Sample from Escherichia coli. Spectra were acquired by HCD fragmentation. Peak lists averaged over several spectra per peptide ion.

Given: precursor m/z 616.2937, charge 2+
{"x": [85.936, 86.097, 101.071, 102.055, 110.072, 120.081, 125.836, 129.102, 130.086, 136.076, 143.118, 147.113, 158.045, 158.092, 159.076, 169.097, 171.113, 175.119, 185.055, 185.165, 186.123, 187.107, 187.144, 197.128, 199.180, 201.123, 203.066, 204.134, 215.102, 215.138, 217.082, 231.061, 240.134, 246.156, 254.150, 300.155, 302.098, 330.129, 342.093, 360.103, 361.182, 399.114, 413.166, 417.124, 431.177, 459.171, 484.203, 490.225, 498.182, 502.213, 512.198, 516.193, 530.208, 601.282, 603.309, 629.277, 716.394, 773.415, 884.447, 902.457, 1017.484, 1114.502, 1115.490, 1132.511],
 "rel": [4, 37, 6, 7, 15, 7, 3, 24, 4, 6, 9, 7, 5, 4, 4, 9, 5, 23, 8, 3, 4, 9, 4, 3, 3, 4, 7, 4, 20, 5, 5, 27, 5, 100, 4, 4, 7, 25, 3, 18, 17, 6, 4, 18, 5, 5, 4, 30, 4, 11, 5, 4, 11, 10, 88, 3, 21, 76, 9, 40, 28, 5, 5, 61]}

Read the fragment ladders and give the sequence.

Precursor m/z 616.2937, charge 2+, neutral mass 1230.573 Da.

Take water plus a proton (19.018) as the start and read the y series from the C-terminus:
y1 175.119: +156.101 = R
y2 246.156: +71.037 = A
y3 361.182: +115.026 = D
y4 490.225: +129.043 = E
y5 603.309: +113.084 = L/I
y6 716.394: +113.085 = L/I
y7 773.415: +57.021 = G
y8 902.457: +129.042 = E
y9 1017.484: +115.027 = D
y10 1132.511: +115.027 = a gap consistent with D
MH+ - last y ion: 99.07 = V

Take a proton (1.007) as the start and read the b series from the N-terminus:
b2 215.102: +214.095 = possibly D + V
b3 330.129: +115.027 = D
b4 459.171: +129.042 = E
b5 516.193: +57.022 = G
b6 629.277: +113.084 = L/I

Result: V{115.027}DEGLLEDAR, incomplete where a mass is shown. Leu and Ile weigh the same, so both are written L.

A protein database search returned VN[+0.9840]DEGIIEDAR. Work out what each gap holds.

N[+0.9840] weighs 115.027, for the gap of 115.027.
Its calculated mass is 1230.573 Da, and the precursor gives 1230.573.

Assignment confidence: 99%
Peak annotations: 175.119 y(1), 246.156 y(2), 361.182 y(3), 490.225 y(4), 603.309 y(5), 716.394 y(6), 773.415 y(7), 902.457 y(8), 1017.484 y(9), 1132.511 y(10), 215.102 b(2), 330.129 b(3), 459.171 b(4), 516.193 b(5), 629.277 b(6), 158.092 y(1)-17, 884.447 y(8)-18, 1114.502 y(10)-18, 1115.490 y(10)-17, 498.182 b(5)-18, 187.107 a(2), 431.177 a(4), 601.282 a(6), 143.118 int GI-28, 171.113 int GI, 203.066 int N[+0.9840]D-28, 231.061 int N[+0.9840]D, 300.155 int EGI, 302.098 int DEG, 342.093 int N[+0.9840]DE-18, 360.103 int N[+0.9840]DE, 417.124 int N[+0.9840]DEG, 86.097 immonium L/I, 102.055 immonium E